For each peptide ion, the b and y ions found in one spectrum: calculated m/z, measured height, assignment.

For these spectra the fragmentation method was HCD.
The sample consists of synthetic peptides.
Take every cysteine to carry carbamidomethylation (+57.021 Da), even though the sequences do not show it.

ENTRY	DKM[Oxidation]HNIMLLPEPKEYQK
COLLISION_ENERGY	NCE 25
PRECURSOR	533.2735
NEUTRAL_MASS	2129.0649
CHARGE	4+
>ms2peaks
321.637 | 250 <b5++>,
378.179 | 500 <b6++>,
396.716 | 1000 <y6++>,
443.699 | 250 <b7++>,
509.764 | 500 <y8++>,
556.783 | 500 <b9++>,
622.848 | 500 <y10++>,
669.831 | 250 <b11++>,
688.368 | 1000 <y11++>

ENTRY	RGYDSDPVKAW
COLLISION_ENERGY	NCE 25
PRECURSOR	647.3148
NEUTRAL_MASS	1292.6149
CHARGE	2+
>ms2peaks
205.097 | 110 <y1>,
276.134 | 180 <y2>,
396.170 | 30 <b7++>,
404.229 | 210 <y3>,
492.220 | 110 <b4>,
509.751 | 90 <b9++>,
545.270 | 890 <b10++>,
600.350 | 270 <y5>,
694.279 | 700 <b6>,
791.332 | 80 <b7>,
802.409 | 40 <y7>,
890.400 | 1000 <b8>,
1018.495 | 220 <b9>,
1089.532 | 30 <b10>

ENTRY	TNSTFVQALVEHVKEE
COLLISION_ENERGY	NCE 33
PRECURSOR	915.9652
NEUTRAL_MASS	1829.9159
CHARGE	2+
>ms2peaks
148.060 | 110 <y1>,
216.098 | 1000 <b2>,
277.103 | 100 <y2>,
303.130 | 400 <b3>,
404.178 | 130 <b4>,
405.198 | 880 <y3>,
504.266 | 280 <y4>,
551.246 | 190 <b5>,
591.312 | 60 <y10++>,
640.846 | 60 <y11++>,
641.325 | 840 <y5>,
714.380 | 60 <y12++>,
770.368 | 510 <y6>,
808.420 | 120 <y14++>,
842.439 | 80 <b15++>,
849.410 | 190 <b8>,
869.436 | 490 <y7>,
982.520 | 470 <y8>,
1053.557 | 860 <y9>,
1181.616 | 760 <y10>,
1280.684 | 880 <y11>,
1327.664 | 90 <b12>,
1427.753 | 490 <y12>,
1528.801 | 120 <y13>,
1615.833 | 150 <y14>

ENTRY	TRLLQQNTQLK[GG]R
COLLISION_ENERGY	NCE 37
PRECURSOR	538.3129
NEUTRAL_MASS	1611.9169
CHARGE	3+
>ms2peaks
175.119 | 640 <y1>,
258.156 | 230 <b2>,
306.695 | 120 <b5++>,
371.240 | 390 <b3>,
417.257 | 440 <y2>,
484.324 | 1000 <b4>,
530.341 | 650 <y3>,
612.383 | 970 <b5>,
658.399 | 470 <y4>,
740.441 | 260 <b6>,
759.447 | 540 <y5>,
854.484 | 270 <b7>,
873.490 | 460 <y6>

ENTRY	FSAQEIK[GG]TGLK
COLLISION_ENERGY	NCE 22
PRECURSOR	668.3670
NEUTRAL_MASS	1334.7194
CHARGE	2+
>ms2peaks
147.113 | 220 <y1>,
235.108 | 220 <b2>,
260.197 | 120 <y2>,
306.145 | 90 <b3>,
317.218 | 230 <y3>,
418.266 | 350 <y4>,
434.203 | 270 <b4>,
515.798 | 120 <y8++>,
551.317 | 1000 <y9++>,
563.246 | 290 <b5>,
594.833 | 480 <y10++>,
660.404 | 650 <y5>,
676.330 | 200 <b6>,
773.488 | 490 <y6>,
902.531 | 700 <y7>,
918.468 | 180 <b7>,
1019.516 | 140 <b8>,
1030.589 | 390 <y8>,
1101.626 | 370 <y9>,
1189.621 | 250 <b10>